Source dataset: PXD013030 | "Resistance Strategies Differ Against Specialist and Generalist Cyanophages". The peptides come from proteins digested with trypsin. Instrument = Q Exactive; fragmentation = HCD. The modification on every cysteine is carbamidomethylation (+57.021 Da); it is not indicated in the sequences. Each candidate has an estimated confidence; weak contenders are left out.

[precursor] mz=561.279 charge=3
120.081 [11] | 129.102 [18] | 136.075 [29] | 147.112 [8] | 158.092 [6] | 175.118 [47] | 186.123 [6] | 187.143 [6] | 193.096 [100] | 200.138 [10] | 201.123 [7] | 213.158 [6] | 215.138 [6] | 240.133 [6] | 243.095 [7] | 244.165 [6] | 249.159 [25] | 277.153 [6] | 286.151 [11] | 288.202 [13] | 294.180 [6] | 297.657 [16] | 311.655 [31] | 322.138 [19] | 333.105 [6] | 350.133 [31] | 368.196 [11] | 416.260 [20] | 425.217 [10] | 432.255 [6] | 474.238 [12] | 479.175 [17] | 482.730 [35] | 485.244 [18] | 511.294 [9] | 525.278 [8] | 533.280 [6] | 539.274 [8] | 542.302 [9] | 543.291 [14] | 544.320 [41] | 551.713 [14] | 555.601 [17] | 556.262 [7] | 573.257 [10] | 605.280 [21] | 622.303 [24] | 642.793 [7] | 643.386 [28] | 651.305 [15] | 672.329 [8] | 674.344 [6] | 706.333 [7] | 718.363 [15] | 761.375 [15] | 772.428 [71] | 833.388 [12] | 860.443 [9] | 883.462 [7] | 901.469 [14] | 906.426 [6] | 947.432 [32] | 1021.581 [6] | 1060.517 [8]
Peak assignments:
175.118 y1+ +R
474.238 y4+ +NQG
605.280 y5+ +M
718.363 y6+ +L
833.388 y7+ +D
947.432 y8+ +N
1060.517 y9+ +L
485.244 b4+
622.303 b5+ +H
311.655 b5++
368.196 b6++ +L
425.217 b7++ +N
482.730 b8++ +D
539.274 b9++ +L
158.092 y1-NH3+
555.601 prec-NH3+++
Interpretation: RAEQHLNDLMNQGR, 0.99
Modified residues: none
Matched intensity: 30%
Backbone bonds with an ion: 8 of 13
Residues whose order the peaks leave open: R1-Q4, N11-G13